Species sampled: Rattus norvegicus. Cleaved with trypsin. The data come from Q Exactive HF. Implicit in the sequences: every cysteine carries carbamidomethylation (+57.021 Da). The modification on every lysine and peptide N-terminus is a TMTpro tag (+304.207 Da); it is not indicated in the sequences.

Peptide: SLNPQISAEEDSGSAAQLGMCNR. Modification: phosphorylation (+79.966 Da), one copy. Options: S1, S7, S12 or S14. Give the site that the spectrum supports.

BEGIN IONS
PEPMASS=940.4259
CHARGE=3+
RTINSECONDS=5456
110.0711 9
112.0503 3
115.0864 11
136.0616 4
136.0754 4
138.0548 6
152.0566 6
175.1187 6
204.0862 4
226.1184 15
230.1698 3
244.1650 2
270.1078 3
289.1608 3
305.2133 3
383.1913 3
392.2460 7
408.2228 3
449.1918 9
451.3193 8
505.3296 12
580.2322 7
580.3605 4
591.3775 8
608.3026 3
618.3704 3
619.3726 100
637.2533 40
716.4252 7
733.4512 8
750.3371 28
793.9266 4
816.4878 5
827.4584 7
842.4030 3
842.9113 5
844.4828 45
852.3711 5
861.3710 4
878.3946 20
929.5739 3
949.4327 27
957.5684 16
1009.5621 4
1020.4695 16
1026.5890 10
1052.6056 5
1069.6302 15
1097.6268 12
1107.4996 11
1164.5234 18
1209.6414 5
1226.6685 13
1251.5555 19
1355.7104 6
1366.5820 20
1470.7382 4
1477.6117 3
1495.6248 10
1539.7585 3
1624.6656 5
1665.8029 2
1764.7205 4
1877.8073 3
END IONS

S7 bears the modification, and the peptide is SLNPQIS[Phospho]AEEDSGSAAQLGMCNR. The signal assigned to y_12 at 1251.5555, y_13 at 1366.5820 and y_14 at 1495.6248 is compatible with S7 and not with S12. The site that agrees with b_3 at 619.3726, b_5 at 844.4828 and b_6 at 957.5684 is S7 and not S1. ion(s): y_11 at 1164.5234, y_12 at 1251.5555 and y_13 at 1366.5820 | fits: S7 | does not fit: S14.

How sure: confident
Peak annotations:
175.1187	y_1
289.1608	y_2
449.1918	y_3
580.2322	y_4
637.2533	y_5
750.3371	y_6
878.3946	y_7
949.4327	y_8
1020.4695	y_9
1107.4996	y_10
1164.5234	y_11
1251.5555	y_12
1366.5820	y_13
1495.6248	y_14
1624.6656	y_15
392.2460	b_1
505.3296	b_2
619.3726	b_3
716.4252	b_4
844.4828	b_5
957.5684	b_6
861.3710	y_7-NH3
1477.6117	y_14-H2O
1764.7205	y_17-H3PO4
1877.8073	y_18-H3PO4
827.4584	b_5-NH3
1026.5890	b_7-H3PO4
1097.6268	b_8-H3PO4
1226.6685	b_9-H3PO4
1355.7104	b_10-H3PO4
1470.7382	b_11-H3PO4
591.3775	a_3
816.4878	a_5
929.5739	a_6
226.1184	internal PQ
305.2133	intact tag